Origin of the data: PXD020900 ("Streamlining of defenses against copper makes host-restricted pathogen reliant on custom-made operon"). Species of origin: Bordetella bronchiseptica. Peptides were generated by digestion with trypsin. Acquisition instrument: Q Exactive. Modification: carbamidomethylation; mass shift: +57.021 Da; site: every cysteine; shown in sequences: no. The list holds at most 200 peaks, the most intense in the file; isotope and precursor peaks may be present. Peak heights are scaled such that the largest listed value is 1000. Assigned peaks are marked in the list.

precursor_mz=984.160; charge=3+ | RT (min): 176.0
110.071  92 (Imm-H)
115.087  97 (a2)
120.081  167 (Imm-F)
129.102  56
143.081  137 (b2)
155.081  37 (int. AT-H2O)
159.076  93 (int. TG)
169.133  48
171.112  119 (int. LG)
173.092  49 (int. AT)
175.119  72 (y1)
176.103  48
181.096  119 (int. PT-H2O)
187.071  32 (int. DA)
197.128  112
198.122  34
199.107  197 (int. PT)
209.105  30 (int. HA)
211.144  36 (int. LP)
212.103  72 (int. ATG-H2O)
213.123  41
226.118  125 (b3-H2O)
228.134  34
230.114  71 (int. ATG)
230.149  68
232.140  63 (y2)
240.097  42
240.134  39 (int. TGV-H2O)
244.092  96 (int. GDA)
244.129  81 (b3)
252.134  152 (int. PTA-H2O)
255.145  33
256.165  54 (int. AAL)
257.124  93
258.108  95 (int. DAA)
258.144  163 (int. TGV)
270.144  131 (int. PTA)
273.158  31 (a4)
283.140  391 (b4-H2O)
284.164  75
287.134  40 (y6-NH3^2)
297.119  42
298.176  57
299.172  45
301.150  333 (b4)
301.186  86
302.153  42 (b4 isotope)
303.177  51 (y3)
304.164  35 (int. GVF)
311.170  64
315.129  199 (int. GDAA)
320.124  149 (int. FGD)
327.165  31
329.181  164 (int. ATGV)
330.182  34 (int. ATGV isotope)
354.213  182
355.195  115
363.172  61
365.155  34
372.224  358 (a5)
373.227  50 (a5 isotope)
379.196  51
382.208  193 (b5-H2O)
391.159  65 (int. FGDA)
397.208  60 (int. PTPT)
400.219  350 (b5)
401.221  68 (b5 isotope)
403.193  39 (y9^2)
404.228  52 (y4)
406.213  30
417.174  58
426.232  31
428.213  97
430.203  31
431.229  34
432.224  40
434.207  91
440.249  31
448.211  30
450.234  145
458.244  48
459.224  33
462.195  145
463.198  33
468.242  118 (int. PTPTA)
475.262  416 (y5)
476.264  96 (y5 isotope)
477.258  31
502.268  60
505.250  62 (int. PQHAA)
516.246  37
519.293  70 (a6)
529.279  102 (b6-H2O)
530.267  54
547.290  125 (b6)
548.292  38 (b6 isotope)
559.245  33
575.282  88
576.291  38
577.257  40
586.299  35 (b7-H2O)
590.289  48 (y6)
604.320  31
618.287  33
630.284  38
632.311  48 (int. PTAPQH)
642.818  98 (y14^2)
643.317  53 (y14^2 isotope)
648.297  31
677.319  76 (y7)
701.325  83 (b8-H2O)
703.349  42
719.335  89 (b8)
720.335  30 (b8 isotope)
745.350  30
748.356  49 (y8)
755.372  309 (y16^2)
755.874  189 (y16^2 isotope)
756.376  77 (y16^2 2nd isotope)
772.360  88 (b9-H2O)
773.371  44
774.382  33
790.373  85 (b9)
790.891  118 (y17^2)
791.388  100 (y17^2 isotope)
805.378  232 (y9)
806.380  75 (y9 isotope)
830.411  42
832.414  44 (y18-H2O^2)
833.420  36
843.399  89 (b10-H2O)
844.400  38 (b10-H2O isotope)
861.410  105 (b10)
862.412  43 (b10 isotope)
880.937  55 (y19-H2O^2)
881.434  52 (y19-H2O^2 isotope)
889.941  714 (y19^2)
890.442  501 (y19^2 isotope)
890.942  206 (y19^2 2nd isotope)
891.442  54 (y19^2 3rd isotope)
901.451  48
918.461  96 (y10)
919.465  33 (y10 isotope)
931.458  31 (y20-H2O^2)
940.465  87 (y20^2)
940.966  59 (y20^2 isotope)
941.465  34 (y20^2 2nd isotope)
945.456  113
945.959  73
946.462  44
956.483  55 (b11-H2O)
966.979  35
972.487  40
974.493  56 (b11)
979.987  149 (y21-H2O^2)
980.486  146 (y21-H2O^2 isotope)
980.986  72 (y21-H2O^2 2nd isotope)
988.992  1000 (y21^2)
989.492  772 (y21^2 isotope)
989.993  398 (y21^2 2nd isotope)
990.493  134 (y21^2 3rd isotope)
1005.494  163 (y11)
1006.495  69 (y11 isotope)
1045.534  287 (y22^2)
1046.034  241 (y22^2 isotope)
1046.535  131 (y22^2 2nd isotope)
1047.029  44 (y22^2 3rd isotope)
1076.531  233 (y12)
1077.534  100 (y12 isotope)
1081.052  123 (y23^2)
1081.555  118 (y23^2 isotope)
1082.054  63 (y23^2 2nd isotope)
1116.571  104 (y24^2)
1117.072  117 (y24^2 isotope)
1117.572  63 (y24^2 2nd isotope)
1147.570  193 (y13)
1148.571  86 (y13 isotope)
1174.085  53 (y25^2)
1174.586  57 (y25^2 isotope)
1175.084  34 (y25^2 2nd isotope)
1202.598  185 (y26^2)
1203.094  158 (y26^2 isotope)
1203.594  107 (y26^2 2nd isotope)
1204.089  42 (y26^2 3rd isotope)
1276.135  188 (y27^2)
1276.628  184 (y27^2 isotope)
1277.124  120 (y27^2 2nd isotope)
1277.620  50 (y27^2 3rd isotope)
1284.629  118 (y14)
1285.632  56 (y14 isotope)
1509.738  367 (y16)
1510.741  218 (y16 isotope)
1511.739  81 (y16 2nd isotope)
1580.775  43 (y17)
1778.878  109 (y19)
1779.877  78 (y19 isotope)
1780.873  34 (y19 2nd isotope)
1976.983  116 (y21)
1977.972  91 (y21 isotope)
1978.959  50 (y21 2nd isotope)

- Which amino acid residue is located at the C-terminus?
  Arginine (R)

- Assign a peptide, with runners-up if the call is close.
  AATGVFGDAALPTPTAPQHAASLGASDATAGR (0.99)

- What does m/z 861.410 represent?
  It is b10 at m/z 861.410: the first 10 residues (AATGVFGDAA), charge 1+.

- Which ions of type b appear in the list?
  b2, b3, b4, b5, b6, b8, b9, b10 and b11.

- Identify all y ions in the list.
  y1, y2, y3, y4, y5, y6, y7, y8, y9, y10, y11, y12, y13, y14, y16, y17, y19, y20, y21, y22, y23, y24, y25, y26 and y27.

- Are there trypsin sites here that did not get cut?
  No, none.